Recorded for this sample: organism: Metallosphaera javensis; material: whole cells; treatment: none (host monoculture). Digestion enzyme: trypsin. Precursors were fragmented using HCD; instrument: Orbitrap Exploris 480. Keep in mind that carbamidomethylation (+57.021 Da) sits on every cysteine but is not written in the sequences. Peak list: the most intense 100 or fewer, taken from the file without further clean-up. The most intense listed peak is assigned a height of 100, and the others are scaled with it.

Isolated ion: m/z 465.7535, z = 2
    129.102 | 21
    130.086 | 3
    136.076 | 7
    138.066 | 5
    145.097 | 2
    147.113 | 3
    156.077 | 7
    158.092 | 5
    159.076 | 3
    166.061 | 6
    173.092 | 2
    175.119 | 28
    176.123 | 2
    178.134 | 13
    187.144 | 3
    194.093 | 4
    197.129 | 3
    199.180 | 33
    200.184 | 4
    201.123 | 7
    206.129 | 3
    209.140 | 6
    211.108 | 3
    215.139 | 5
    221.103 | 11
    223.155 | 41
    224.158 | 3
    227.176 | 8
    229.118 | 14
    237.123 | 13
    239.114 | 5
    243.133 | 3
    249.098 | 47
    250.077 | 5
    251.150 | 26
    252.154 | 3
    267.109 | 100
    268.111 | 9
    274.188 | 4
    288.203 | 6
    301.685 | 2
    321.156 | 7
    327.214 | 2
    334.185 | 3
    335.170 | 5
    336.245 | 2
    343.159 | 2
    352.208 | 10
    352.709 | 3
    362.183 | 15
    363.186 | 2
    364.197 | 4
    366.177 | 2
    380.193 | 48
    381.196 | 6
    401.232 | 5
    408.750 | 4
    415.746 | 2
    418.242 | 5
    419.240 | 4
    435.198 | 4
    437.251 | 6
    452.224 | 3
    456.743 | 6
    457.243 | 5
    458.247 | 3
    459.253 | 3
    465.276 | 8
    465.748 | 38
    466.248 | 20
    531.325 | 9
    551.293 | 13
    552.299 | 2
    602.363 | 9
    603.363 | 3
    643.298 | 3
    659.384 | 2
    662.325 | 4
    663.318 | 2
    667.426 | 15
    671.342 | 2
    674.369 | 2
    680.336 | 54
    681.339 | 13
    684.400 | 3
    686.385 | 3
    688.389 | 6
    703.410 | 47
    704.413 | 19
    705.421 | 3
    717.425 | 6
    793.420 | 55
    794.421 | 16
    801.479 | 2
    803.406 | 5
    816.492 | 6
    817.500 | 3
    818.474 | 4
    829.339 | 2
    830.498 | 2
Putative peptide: ELRDELR
Conf.: highly likely
Modifications: none
Calculated mass: 929.4930 Da
Error: -0.6 ppm
Neutral mass: 929.492 Da
Stretches of unproven order: R3-E5
Explained peaks: 158.09 y1-NH3, 175.12 y1, 176.12 y1 iso1, 215.14 a2, 243.13 b2, 288.20 y2, 401.23 y6^2, 456.74 parent-H2O^2, 457.24 parent-H2O^2 iso1, 643.30 b5, 671.34 y5-NH3
Likely also present: IITAIKDR [z=2] - 227.18 b2, 418.24 y3, 531.33 y4, 602.36 y5, 703.41 y6, 816.49 y7